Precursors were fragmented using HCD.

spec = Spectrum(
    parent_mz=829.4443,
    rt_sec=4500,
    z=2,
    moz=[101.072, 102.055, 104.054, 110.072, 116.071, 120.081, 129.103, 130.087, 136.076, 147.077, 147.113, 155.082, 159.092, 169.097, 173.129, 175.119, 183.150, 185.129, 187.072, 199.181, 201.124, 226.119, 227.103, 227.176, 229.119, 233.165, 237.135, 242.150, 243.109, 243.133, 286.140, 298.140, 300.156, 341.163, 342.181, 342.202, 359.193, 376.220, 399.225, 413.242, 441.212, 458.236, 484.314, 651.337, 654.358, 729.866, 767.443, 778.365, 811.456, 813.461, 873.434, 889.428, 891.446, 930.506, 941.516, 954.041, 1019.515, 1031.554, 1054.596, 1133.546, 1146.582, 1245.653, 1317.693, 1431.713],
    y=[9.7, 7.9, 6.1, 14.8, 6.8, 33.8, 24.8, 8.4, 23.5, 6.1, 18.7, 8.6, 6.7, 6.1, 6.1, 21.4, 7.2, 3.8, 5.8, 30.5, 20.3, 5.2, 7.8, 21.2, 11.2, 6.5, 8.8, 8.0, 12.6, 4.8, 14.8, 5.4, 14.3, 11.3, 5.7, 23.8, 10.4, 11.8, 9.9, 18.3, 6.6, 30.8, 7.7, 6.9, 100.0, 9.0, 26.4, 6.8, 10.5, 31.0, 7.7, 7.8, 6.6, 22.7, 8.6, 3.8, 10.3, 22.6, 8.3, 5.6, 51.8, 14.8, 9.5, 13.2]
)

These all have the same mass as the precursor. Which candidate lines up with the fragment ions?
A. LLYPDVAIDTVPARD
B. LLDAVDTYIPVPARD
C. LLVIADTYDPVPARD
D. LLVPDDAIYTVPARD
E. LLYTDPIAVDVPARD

Final answer: B, LLDAVDTYIPVPARD.

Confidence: secure
Peaks accounted for: 654.358 [y6], 1146.582 [y10], 458.236 [y4], 199.181 [a2], 767.443 [y7], 342.202 [b3], 136.076 [immonium Y], 930.506 [y8], 1031.554 [y9], 227.176 [b2], 201.124 [int. LD-28], 413.242 [b4], 1245.653 [y11], 286.140 [int. DAV], 300.156 [int. LDA], 1431.713 [y13], 229.119 [int. LD], 399.225 [int. LDAV], 873.434 [b8-18], 891.446 [b8], 441.212 [y4-17], 169.097 [int. PA], 187.072 [int. DA]